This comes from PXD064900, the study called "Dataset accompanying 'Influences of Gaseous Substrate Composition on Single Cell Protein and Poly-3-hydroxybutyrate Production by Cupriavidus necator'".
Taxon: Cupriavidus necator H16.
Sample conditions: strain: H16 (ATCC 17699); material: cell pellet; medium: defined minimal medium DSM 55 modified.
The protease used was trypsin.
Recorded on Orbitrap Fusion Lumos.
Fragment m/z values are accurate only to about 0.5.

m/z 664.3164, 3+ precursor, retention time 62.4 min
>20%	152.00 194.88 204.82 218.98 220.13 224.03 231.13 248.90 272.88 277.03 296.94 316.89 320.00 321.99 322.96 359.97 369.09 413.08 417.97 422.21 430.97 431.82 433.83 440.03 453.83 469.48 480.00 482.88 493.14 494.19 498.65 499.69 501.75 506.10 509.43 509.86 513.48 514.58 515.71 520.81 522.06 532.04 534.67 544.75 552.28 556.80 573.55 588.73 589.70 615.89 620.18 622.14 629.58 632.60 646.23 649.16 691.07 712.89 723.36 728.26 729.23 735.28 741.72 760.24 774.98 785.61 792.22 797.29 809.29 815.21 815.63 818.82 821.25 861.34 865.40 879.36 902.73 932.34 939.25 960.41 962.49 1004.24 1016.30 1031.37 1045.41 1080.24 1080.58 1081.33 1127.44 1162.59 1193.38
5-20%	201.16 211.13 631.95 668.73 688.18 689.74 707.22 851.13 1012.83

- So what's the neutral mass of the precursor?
  The expression (m/z − 1.00728) × 3 evaluates to 1989.927 Da.

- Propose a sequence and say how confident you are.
  1) GHQVAEIEM[Oxidation]TSGTQAIM[Oxidation]R (99%)

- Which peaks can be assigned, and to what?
  b2 194.88
y2 321.99
b4 422.21
b5 493.14
y4 506.10
b10(2+) 556.80
b6 622.14
a7 707.22
y6 or b7 735.28
y14(2+) 785.61
y7 792.22
y8 879.36
y10 1127.44

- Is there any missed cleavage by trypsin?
  No missed cleavages.

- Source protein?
  Glutathione hydrolase proenzyme (ggt, Q0KCN2), residues 584 to 601.

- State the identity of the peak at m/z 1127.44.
  m/z 1127.44 is identified as y10, representing the last 10 residues (MTSGTQAIMR), charge 1+.

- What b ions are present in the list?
  b2, b4, b5, b6 and b10.